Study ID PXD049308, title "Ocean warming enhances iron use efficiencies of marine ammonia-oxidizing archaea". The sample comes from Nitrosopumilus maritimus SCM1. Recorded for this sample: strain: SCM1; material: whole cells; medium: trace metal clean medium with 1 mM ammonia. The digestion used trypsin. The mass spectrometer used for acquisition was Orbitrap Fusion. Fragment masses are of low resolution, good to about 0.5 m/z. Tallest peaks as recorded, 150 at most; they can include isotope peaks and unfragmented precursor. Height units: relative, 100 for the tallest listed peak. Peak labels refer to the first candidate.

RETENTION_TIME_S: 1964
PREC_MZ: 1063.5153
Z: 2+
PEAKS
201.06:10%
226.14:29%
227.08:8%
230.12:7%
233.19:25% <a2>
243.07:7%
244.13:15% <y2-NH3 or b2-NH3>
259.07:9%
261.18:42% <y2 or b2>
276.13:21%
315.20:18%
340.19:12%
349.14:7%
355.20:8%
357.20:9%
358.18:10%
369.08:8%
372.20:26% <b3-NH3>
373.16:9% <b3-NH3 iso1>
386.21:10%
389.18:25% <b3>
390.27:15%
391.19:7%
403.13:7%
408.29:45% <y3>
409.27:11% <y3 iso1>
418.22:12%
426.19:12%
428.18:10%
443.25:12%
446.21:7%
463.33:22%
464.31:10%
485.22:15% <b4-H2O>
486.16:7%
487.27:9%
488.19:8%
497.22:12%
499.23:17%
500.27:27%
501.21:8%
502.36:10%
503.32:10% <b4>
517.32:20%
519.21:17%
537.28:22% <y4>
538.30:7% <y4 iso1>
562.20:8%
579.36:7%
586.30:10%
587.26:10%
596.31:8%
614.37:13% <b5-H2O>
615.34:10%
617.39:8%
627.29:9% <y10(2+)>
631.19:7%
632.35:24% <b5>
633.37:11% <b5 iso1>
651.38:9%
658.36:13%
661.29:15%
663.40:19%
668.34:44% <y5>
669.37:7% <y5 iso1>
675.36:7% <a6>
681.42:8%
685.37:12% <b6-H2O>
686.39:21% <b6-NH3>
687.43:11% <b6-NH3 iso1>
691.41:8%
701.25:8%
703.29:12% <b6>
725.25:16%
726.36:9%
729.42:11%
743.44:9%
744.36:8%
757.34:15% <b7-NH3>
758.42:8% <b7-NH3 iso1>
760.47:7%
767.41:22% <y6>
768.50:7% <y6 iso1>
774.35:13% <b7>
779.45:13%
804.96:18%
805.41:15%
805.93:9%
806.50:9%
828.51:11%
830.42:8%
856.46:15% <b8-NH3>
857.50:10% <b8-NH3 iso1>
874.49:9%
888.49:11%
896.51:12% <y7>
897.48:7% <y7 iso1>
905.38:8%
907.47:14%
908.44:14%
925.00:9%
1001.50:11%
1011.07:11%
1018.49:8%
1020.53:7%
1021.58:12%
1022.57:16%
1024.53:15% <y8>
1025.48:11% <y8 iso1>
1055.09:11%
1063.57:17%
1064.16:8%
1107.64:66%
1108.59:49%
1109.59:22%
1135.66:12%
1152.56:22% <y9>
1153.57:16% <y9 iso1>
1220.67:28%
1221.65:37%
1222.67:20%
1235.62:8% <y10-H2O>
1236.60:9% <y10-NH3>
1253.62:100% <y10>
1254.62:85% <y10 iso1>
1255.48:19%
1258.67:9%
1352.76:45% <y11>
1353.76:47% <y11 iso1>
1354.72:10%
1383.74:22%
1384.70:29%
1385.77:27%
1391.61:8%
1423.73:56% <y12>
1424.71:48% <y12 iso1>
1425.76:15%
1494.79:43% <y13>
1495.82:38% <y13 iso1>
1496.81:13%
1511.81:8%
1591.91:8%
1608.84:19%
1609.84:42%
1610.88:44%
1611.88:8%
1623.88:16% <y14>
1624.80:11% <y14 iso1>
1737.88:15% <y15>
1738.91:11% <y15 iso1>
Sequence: IFQNEAAVTQQEVMEFNK
Posterior probability: 99%
Chemical formula: C93H144N24O31S | Calculated mass: 2125.0150 Da | Source protein: Carboxypeptidase regulatory-like domain-containing protein (Nmar_1329, A9A2I6) | Protein positions: 250-267 | Taxon: Nitrosopumilus maritimus | Residues whose order the peaks leave open: I1-Q3, F16-K18